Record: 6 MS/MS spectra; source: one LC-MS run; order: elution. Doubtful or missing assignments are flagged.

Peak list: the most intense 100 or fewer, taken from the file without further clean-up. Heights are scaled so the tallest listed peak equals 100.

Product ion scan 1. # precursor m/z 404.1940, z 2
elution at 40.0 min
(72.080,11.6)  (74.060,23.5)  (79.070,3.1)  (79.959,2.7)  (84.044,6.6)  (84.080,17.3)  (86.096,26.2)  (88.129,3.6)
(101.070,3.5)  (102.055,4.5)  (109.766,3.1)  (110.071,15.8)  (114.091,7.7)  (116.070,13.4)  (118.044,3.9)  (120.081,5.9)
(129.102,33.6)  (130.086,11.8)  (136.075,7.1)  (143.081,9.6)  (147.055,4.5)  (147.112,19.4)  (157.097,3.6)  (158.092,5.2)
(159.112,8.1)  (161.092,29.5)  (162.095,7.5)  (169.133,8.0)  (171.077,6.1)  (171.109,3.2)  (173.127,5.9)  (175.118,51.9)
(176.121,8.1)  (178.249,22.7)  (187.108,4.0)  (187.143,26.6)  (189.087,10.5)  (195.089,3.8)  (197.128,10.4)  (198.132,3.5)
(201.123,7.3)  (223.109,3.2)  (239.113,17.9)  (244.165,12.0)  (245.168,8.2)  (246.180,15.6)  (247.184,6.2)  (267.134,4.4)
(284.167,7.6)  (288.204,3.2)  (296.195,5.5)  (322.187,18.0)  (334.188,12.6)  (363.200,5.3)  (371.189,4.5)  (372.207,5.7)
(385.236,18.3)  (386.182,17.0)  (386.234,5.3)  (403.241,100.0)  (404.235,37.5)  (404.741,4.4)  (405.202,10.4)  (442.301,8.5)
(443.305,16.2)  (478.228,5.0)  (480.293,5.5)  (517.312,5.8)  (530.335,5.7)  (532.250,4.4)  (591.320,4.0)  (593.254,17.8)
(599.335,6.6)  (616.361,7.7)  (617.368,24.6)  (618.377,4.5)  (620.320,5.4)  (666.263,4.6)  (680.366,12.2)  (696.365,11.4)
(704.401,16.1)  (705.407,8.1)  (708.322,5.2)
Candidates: unidentified

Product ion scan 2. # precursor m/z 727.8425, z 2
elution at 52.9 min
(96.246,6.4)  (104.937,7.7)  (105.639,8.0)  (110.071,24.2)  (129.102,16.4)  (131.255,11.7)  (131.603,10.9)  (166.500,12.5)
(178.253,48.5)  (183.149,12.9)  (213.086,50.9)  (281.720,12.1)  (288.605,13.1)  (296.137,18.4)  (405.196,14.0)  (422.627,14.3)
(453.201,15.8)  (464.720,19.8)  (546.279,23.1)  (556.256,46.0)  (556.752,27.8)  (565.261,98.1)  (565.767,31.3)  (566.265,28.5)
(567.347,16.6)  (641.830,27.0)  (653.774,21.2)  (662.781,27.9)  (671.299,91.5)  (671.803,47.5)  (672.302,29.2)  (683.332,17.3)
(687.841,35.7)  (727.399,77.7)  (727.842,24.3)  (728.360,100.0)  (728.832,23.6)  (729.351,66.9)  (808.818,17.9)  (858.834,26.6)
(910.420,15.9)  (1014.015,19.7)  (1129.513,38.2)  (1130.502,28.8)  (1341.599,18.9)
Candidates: unknown

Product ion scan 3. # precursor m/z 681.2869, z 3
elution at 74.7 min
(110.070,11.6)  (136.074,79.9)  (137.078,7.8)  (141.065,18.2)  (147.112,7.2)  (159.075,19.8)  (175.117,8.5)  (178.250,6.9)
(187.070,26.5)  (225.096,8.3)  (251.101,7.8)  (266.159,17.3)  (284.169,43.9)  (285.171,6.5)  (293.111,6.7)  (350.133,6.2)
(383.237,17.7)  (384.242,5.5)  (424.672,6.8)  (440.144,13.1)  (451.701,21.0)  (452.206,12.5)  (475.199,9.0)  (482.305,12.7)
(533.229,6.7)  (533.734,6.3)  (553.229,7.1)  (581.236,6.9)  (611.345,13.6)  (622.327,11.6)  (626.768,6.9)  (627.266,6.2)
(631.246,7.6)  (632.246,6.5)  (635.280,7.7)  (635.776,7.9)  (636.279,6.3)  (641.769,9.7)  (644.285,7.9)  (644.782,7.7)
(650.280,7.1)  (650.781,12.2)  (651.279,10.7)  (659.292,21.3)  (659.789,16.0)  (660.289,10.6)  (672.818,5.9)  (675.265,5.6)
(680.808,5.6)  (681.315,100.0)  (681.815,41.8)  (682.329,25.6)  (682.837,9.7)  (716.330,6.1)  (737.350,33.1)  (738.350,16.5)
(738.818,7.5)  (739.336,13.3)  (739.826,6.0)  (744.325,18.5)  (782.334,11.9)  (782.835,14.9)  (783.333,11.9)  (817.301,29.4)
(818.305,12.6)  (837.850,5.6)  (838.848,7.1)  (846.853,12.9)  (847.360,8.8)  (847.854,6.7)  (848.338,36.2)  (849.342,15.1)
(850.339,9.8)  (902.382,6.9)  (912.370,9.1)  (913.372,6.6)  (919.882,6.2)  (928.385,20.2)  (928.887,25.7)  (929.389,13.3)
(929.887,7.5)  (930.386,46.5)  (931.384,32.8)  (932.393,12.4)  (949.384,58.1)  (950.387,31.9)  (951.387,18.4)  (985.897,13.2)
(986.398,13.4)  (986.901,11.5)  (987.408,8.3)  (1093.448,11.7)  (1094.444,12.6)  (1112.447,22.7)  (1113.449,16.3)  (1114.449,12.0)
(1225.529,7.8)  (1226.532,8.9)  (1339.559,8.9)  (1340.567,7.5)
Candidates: no confident match

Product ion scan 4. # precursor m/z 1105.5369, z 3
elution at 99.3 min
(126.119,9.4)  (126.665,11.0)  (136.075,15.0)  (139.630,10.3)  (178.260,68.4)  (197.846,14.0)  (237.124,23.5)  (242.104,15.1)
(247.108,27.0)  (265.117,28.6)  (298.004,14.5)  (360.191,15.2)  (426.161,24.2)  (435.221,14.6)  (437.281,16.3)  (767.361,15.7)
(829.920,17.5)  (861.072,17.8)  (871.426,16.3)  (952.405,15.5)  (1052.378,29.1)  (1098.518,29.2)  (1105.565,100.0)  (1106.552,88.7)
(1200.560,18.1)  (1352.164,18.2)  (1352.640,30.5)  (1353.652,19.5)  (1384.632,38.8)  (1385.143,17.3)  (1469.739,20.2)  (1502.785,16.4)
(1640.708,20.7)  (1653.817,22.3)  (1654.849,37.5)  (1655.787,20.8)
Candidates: no confident match

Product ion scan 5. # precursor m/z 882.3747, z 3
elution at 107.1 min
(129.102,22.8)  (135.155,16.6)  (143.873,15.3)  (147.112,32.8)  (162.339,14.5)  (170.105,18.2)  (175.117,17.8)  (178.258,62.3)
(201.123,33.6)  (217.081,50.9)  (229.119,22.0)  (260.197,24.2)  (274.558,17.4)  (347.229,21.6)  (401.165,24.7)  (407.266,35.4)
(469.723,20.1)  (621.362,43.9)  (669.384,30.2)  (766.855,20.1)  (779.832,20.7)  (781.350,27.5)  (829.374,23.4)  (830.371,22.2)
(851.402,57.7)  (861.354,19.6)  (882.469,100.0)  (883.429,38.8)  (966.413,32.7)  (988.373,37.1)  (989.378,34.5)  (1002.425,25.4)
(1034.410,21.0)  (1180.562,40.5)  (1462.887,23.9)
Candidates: unidentified

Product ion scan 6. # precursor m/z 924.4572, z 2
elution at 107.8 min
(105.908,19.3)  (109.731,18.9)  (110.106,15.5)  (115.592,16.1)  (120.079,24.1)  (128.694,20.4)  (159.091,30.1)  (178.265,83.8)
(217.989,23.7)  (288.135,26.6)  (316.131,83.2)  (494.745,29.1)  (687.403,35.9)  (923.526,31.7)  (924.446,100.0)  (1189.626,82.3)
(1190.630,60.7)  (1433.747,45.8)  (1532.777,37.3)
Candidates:
#1 WEVDEPEYILENALK | 60%
#2 something unlisted | 40%
Matched peaks: 159.091 -> immonium W | 288.135 -> a2 | 316.131 -> b2 | 687.403 -> y6 | 1189.626 -> y10 | 1190.630 -> y10 M+1 | 1532.777 -> y13

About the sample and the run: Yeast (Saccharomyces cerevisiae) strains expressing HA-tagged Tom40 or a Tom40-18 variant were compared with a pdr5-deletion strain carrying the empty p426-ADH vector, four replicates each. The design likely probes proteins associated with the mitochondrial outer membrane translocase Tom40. The sample: organism: Saccharomyces cerevisiae. Protein digestion was performed with trypsin. Fragmentation | HCD.